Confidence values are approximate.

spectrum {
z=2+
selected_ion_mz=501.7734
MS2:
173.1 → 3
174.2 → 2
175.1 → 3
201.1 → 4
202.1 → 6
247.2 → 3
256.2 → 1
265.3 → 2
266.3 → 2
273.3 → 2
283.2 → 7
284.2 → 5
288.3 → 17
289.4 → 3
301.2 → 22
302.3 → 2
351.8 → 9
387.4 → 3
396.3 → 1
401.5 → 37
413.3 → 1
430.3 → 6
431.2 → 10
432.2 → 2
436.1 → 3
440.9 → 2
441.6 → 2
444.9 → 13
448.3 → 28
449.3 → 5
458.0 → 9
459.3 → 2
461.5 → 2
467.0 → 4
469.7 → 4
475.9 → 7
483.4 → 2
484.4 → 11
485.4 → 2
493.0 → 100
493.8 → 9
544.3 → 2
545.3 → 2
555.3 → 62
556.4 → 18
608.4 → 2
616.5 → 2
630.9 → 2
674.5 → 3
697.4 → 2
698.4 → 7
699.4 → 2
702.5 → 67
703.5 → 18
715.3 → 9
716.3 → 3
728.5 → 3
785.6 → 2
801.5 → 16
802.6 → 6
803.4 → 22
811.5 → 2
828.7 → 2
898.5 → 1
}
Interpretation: NSVM[Oxidation]PAVIR
Certainty: 99%
Molecular formula: C42H75N13O13S; Monoisotopic mass: 1001.5328 Da; Share of listed intensity explained: 78%; Bonds covered: 7 of 8; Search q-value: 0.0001; Order not fixed by the main ion series: P5-A6
Annotated peaks: 175.1 [y(1)] | 288.3 [y(2)] | 387.4 [y(3)] | 555.3 [y(5)] | 702.5 [y(6)] | 351.8 [y(6) 2+] | 801.5 [y(7)] | 401.5 [y(7) 2+] | 444.9 [y(8) 2+] | 202.1 [b(2)] | 301.2 [b(3)] | 448.3 [b(4)] | 715.3 [b(7)] | 283.2 [b(3)-H2O] | 430.3 [b(4)-H2O] | 431.2 [b(4)-NH3] | 697.4 [b(7)-H2O] | 698.4 [b(7)-NH3] | 493.0 [parent-H2O 2+] | 432.2 [b(4)-NH3 isotope] | 449.3 [b(4) isotope] | 556.4 [y(5) isotope] | 699.4 [b(7)-NH3 isotope] | 703.5 [y(6) isotope] | 716.3 [b(7) isotope] | 802.6 [y(7) isotope]

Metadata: Species listed for the study: Bathymodiolus thermophilus and Bathymodiolus azoricus. Recorded for this sample: material: gill tissue. Digested with trypsin. Low-resolution MS/MS; allow 0.5 m/z on fragment masses.